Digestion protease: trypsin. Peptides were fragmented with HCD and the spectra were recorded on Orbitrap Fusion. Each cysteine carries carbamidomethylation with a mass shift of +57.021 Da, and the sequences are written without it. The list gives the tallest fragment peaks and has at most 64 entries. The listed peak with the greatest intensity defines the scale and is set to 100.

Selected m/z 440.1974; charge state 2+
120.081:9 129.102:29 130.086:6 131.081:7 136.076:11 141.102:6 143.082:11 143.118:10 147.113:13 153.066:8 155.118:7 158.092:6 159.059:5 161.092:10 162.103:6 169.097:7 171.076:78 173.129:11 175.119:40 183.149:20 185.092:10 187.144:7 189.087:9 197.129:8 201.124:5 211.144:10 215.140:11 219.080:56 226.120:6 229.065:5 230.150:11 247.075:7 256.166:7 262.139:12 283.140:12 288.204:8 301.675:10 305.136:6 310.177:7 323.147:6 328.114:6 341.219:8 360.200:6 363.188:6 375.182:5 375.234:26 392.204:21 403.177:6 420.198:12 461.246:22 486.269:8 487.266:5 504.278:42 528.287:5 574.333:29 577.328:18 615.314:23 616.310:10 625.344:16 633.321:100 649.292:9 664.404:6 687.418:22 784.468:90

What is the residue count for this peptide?
The peptide is 7 residues long.

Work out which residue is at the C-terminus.
Arginine, written R.

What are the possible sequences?
DMEESIR (prob. 0.99)

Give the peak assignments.
158.092 → y1-NH3
175.119 → y1
219.080 → a2
229.065 → b2-H2O
247.075 → b2
288.204 → y2
375.234 → y3
486.269 → y4-H2O
504.278 → y4
615.314 → y5-H2O
633.321 → y5

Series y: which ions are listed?
y1, y2, y3, y4 and y5.